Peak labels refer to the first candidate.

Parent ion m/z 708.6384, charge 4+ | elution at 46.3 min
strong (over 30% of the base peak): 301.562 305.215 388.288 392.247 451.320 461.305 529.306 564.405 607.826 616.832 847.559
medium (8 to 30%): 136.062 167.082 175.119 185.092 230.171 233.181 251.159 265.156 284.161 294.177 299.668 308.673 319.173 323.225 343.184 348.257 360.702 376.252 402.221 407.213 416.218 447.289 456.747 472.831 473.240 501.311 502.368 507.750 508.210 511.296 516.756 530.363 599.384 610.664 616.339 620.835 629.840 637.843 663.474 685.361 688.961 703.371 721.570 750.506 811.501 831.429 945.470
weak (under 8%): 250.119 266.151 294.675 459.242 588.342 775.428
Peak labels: y1 +K[+304.2071] at 451.320; y2 +I at 564.405; y3 +V at 663.474; y4 +S at 750.506; y5 +P at 847.559; y7^2 +PK[+304.2071] at 688.961; b1 +[+304.2071]-S at 392.247; b2 +H at 529.306; b2^2 at 265.156; b3 +S at 616.339; b3^2 at 308.673; b4 +S at 703.371; b5 +Q at 831.429; b5^2 at 416.218; b6 +N at 945.470; b6^2 at 473.240; b7^2 +S at 516.756; b2-18 at 511.296; b3-18^2 at 299.668; b4-18 at 685.361; b4-18^2 at 343.184; b5-18^2 at 407.213; b7-18^2 at 507.750; a2 at 501.311; a3 at 588.342; internal PS-18 at 167.082; internal PS at 185.092; internal PSV-18 at 266.151; internal PSV at 284.161; internal PK[+304.2071]-28 at 502.368; internal PK[+304.2071] at 530.363; cleaved tag at 305.215
Match: [+304.2071]-SHSSQNSQQS[+79.9663]PK[+304.2071]PSVIK[+304.2071]
Match probability: 0.80
Could also be: [+304.2071]-SHSSQNS[+79.9663]QQSPK[+304.2071]PSVIK[+304.2071] - 0.20
Species: Mus musculus
Observed mass: 2830.524 Da

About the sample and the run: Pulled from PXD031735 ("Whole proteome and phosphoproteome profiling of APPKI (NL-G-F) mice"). The sample material stems from Mus musculus. Sample conditions: material: brain. Proteins were subjected to digestion with trypsin. Spectra from Q Exactive HF, fragmentation method HCD.